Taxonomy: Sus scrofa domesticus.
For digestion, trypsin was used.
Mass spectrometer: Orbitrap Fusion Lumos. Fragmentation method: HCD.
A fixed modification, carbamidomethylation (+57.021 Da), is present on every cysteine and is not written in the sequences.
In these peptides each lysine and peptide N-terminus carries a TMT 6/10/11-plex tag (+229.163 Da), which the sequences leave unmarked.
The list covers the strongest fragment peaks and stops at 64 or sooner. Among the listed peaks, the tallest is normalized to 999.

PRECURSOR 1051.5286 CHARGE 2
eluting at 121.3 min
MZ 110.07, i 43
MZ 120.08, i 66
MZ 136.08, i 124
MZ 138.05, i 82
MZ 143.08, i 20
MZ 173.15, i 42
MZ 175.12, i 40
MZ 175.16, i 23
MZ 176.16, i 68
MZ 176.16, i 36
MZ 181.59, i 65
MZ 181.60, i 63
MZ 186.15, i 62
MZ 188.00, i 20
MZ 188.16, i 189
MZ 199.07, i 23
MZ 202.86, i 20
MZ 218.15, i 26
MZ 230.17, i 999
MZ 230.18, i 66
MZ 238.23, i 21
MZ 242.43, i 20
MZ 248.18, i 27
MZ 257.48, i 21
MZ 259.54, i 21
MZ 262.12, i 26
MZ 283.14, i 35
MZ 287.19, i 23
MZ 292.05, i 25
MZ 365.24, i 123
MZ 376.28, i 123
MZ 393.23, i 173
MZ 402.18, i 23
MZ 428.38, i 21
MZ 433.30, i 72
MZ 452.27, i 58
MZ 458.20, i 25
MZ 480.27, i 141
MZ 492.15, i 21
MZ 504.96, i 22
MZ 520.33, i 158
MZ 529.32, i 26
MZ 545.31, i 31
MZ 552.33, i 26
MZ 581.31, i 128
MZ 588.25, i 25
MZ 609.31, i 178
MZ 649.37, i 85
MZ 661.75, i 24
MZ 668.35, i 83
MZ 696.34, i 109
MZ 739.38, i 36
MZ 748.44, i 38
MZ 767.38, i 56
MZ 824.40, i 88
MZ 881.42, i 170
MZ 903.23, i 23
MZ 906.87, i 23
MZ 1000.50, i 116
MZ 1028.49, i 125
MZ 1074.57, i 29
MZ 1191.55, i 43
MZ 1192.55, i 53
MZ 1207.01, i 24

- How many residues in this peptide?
  The peptide is 15 residues long.

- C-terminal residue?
  Lysine (K)

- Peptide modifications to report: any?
  No.

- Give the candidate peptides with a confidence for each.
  {"YSESAGGFYYVESGK": 0.99}

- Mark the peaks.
  120.08 [imm. F] | 136.08 [imm. Y] | 230.17 [whole tag] | 262.12 [internal GGF] | 365.24 [a1] | 376.28 [y1] | 393.23 [b1] | 433.30 [y2] | 452.27 [a2] | 480.27 [b2] | 520.33 [y3] | 581.31 [a3] | 609.31 [b3] | 649.37 [y4] | 668.35 [y10²⁺] | 696.34 [b4] | 739.38 [a5] | 748.44 [y5] | 767.38 [b5] | 824.40 [b6] | 881.42 [b7] | 1000.50 [a8] | 1028.49 [b8] | 1074.57 [y7] | 1191.55 [b9] | 1192.55 [b9 iso1]